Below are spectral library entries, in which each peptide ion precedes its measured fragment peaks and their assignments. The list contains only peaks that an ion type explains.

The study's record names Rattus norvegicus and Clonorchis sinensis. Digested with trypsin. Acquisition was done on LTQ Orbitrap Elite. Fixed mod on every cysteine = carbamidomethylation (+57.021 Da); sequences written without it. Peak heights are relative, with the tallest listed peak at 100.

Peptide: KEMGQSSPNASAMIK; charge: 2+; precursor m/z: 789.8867
101.072	12	imm Q
104.053	17	imm M
129.102	100	y1-H2O
130.086	25	y1-NH3
147.113	47	y1
240.134	37	b2-H2O
258.144	14	b2
260.198	25	y2
283.140	34	internal PNA
290.117	8	internal SAM
317.128	14	internal MGQ
370.174	10	internal SPNA
389.188	8	b3
391.238	9	y3
441.210	11	internal PNASA
462.274	8	y4
549.305	9	y5
620.343	8	y6
730.320	10	b7-H2O
731.312	9	b7-NH3
748.328	18	b7
831.441	16	y8
959.434	9	b9
Match probability: 99%

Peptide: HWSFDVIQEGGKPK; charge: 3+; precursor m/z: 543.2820
101.071	15	imm Q
102.054	5	imm E
110.071	65	imm H
120.081	34	imm F
129.102	100	y1-H2O
130.086	9	y1-NH3
147.113	18	y1
159.091	17	imm W
186.123	20	internal GK
226.154	10	y2-H2O
230.113	5	internal QE-CO
240.096	5	internal QE-H2O
243.145	7	internal GGK
244.166	29	y2
258.107	5	internal QE
274.119	7	internal WS
296.150	27	a2
324.146	37	b2
411.176	5	b3
486.307	9	y5
536.211	5	internal WSFD
558.245	6	b4
615.344	6	y6
655.257	6	b5-H2O
673.273	37	b5
726.375	8	y7-NH3
743.401	5	y7
744.346	8	a6
772.340	13	b6
Match probability: 99%

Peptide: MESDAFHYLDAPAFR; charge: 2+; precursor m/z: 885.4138
102.055	6	imm E
104.053	18	imm M
110.072	100	imm H
112.087	7	imm R-NH3
120.081	47	imm F
136.077	29	imm Y
141.102	7	internal AP-CO
158.092	11	y1-NH3
169.098	13	internal AP
175.120	44	y1
203.067	5	internal SD
233.097	20	a2
240.134	6	internal APA
257.141	8	internal FH-CO
261.092	20	b2
273.136	14	internal HY-CO
274.102	10	internal SDA
285.136	10	internal FH
301.132	13	internal HY
305.163	9	y2-NH3
314.098	8	internal ESD-H2O
322.186	5	y2
332.110	5	internal ESD
448.198	5	internal FHY
473.252	18	y4-NH3
490.279	15	y4
544.285	6	y5-NH3
561.318	67	y5
676.348	11	y6
789.432	18	y7
952.492	31	y8
1089.557	13	y9
Match probability: 99%

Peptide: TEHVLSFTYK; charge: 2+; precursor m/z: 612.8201
102.055	7	imm E
110.071	100	imm H
120.081	36	imm F
129.102	41	y1-H2O
130.086	31	y1-NH3
136.076	53	imm Y
147.113	38	y1
201.123	6	internal LS
203.102	11	a2
207.112	7	internal SF-CO
213.159	5	internal VL
235.107	5	internal SF
249.098	8	internal EH-H2O
267.108	10	internal EH
282.180	4	internal VLS-H2O
292.166	4	y2-H2O
300.191	5	internal VLS
310.176	22	y2
318.143	7	internal SFT-H2O
336.154	5	internal SFT
350.144	9	b3-H2O
350.217	6	internal HVL
366.177	4	internal EHV
368.156	50	b3
411.225	8	y3
439.227	5	a4
467.224	12	b4
645.322	6	y5
649.326	7	b6-H2O
667.347	5	b6
758.409	8	y6
857.467	6	y7
Match probability: 99%

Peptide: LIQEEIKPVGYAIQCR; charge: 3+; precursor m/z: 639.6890
101.072	25	imm Q
102.056	22	imm E
136.077	87	imm Y
158.093	80	y1-NH3
175.120	66	y1
199.182	94	a2
227.176	15	b2
254.151	19	internal PVG
369.143	28	internal QEE-H2O
387.153	31	internal QEE
463.208	20	y3
647.333	22	y5
867.417	36	y7
966.492	13	y8
1063.543	100	y9
1191.634	13	y10
Match probability: 99%

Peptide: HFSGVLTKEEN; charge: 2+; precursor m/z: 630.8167
102.055	5	imm E
110.071	100	imm H
120.081	9	imm F
129.102	66	internal GV-CO
133.061	11	y1
157.097	3	internal GV
197.129	3	internal LT-H2O
212.140	4	internal TK-H2O
215.139	5	internal LT
230.150	14	internal TK
231.098	4	internal EE-CO
244.093	7	y2-H2O
244.129	10	internal SGV
257.140	36	a2
259.093	4	internal EE
274.119	4	internal FSG-H2O
285.135	28	b2
292.128	4	internal FSG
341.183	3	internal TKE-H2O
359.193	4	internal TKE
387.187	4	internal KEE
429.187	4	b4
491.262	3	b9-H2O^2+
500.261	9	b9^2+
519.239	4	y4
528.259	9	b5
613.348	3	a6
641.342	4	b6
724.375	3	b7-H2O
Match probability: 99%